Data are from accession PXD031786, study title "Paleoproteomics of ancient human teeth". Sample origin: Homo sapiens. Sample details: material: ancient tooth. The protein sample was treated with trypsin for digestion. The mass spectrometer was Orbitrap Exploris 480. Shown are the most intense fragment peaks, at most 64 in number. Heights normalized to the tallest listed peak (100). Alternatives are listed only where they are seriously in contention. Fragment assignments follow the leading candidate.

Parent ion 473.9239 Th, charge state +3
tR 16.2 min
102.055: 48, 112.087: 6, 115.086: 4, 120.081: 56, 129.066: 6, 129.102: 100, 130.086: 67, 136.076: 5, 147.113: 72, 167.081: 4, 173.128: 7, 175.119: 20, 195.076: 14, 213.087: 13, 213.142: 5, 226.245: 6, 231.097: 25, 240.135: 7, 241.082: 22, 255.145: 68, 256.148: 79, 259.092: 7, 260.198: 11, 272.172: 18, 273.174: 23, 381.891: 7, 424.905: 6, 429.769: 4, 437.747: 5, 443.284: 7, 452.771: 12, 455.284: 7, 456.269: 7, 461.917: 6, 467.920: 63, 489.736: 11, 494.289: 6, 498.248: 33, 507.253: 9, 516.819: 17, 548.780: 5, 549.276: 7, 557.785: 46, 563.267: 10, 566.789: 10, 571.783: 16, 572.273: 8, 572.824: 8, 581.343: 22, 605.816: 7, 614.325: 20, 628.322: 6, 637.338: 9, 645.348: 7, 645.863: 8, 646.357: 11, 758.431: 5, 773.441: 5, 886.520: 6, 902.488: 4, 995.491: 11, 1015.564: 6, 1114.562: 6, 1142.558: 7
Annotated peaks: none made
Sequences that fit: unassigned